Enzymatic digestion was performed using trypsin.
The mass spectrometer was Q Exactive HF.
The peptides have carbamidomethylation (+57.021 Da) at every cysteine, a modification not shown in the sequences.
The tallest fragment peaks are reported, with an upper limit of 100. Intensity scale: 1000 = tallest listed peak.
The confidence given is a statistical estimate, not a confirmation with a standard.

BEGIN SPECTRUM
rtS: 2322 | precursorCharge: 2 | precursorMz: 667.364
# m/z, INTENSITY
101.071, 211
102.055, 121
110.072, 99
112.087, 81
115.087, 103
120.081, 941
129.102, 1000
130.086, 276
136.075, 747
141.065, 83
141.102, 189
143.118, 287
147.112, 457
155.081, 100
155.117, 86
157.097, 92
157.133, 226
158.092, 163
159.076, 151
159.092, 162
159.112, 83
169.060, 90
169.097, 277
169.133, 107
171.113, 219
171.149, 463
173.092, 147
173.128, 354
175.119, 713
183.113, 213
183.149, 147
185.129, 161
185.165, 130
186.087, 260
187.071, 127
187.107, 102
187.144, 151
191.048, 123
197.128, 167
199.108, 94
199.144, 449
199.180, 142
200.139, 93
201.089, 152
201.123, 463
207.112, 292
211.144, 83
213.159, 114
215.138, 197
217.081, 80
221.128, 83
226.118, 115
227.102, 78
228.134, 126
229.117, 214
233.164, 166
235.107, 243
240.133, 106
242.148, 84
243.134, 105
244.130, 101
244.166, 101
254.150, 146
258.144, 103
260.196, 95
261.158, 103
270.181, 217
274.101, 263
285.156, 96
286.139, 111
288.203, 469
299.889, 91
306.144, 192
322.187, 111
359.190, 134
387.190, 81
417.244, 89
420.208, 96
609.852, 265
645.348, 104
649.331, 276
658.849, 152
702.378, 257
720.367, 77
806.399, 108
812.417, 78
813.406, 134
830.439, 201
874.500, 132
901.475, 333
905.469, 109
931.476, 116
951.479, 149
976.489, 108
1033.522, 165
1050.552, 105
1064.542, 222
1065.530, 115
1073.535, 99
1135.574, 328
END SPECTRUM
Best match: VVAYAQGLDEIR
How sure: 99%
Mods: none
Calculated monoisotopic mass: 1332.7038 Da
Bond coverage: 9 of 11
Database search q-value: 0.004
Measured neutral mass: 1332.713 Da
Order not fixed by the main ion series: L8-D9
Peak assignments: 101.071 [imm. Q] | 102.055 [imm. E] | 112.087 [imm. R-NH3] | 136.075 [imm. Y] | 158.092 [y1-NH3] | 171.149 [a2] | 175.119 [y1] | 199.144 [b2] | 270.181 [b3] | 286.139 [internal-GLD] | 288.203 [y2] | 306.144 [internal-AYA] | 417.244 [y3] | 645.348 [y5] | 658.849 [precursor-NH3++] | 702.378 [y6] | 812.417 [y7-H2O] | 813.406 [y7-NH3] | 830.439 [y7] | 901.475 [y8] | 1064.542 [y9] | 1135.574 [y10]